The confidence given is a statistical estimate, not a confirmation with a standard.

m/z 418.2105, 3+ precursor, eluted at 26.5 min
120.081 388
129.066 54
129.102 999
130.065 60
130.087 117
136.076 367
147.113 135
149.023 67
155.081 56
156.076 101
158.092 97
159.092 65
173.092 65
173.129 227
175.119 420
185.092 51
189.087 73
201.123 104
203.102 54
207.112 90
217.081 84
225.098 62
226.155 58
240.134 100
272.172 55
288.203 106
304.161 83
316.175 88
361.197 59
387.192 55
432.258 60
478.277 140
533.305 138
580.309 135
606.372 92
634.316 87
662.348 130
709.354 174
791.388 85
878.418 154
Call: VQFSEETKER
How sure: very strong, 99%
Chemical formula: C53H85N15O20
Bonds covered: 7 of 9
Measured neutral mass: 1251.610 Da
Matched peaks: [(120.081, "immonium F"), (158.092, "y1-NH3"), (175.119, "y1"), (304.161, "y2"), (387.192, "y6-H2O^2+"), (432.258, "y3"), (533.305, "y4"), (662.348, "y5"), (791.388, "y6"), (878.418, "y7")]

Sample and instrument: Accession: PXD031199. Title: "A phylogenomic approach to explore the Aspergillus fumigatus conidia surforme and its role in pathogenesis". Recorded for this sample: material: conidial surface peptides (trypsin shaving); medium: potato dextrose agar. For digestion, trypsin was used. Spectra were acquired on Q Exactive HF.